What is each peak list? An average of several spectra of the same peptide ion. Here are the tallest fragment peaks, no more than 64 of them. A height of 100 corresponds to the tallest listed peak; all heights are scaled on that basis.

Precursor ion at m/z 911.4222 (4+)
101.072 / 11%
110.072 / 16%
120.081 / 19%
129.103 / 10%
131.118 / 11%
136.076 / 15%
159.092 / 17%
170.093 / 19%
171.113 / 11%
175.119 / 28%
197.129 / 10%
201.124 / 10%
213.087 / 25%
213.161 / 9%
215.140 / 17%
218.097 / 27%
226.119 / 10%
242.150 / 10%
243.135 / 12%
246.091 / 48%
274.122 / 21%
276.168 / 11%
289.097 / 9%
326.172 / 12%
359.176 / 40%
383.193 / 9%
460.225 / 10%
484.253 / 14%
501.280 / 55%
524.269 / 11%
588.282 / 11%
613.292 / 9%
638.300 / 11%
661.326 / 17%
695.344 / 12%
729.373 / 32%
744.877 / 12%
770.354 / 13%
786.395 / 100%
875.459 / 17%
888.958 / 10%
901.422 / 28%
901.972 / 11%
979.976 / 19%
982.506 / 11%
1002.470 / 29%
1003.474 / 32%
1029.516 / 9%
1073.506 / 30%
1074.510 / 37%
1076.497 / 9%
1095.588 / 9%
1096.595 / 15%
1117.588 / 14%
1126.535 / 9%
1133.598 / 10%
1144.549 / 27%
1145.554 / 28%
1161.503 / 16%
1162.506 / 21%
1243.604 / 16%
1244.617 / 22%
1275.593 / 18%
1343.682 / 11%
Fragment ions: [(101.072, "imm(Q)"), (110.072, "imm(H)"), (120.081, "imm(F)"), (136.076, "imm(Y)"), (159.092, "imm(W)"), (175.119, "y1"), (274.122, "b2"), (524.269, "y4"), (661.326, "y5"), (875.459, "y7"), (979.976, "y17 2+"), (1117.588, "y9"), (1161.503, "b20-H2O 2+")]
Candidate sequences:
* IC(+57.02)QSPTEEDKYWFPDIAGSDWLETLHFAMR - 0.60

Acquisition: The analysed material came from Escherichia coli. Fragment ions were generated by HCD.